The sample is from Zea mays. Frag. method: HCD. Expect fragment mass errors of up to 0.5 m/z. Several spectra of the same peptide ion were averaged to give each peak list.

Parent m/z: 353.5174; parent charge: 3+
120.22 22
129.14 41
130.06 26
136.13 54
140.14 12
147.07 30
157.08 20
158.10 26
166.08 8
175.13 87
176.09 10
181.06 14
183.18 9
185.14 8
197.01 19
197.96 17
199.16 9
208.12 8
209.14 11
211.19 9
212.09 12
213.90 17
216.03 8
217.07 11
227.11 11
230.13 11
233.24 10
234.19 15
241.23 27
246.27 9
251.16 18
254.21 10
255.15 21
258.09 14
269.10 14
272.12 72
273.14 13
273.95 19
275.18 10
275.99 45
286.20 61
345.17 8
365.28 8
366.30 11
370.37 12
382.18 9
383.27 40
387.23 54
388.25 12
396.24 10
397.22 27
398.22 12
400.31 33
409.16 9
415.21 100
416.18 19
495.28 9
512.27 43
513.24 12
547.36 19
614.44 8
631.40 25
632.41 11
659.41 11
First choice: REEPFQPR (firm)
Mods: none; Calculated mass: 1057.5305 Da; Matched intensity: 51%; Bond coverage: 6 of 7
Fragment matches:
120.22 22 immonium F
129.14 41 a1
130.06 26 ?
136.13 54 ?
140.14 12 ?
147.07 30 ?
157.08 20 y1-H2O
158.10 26 y1-NH3
166.08 8 ?
175.13 87 y1
176.09 10 ?
181.06 14 ?
183.18 9 ?
185.14 8 ?
197.01 19 ?
197.96 17 ?
199.16 9 ?
208.12 8 b3^2
209.14 11 ?
211.19 9 ?
212.09 12 ?
213.90 17 ?
216.03 8 ?
217.07 11 ?
227.11 11 ?
230.13 11 ?
233.24 10 ?
234.19 15 ?
241.23 27 ?
246.27 9 ?
251.16 18 ?
254.21 10 y2-H2O
255.15 21 y2-NH3
258.09 14 ?
269.10 14 b2-NH3
272.12 72 y2
273.14 13 ?
273.95 19 ?
275.18 10 ?
275.99 45 ?
286.20 61 b2
345.17 8 ?
365.28 8 ?
366.30 11 ?
370.37 12 ?
382.18 9 ?
383.27 40 ?
387.23 54 a3 or y6^2
388.25 12 ?
396.24 10 ?
397.22 27 b3-H2O
398.22 12 ?
400.31 33 y3
409.16 9 ?
415.21 100 b3
416.18 19 b3 iso1
495.28 9 ?
512.27 43 b4
513.24 12 b4 iso1
547.36 19 y4
614.44 8 ?
631.40 25 ?
632.41 11 ?
659.41 11 b5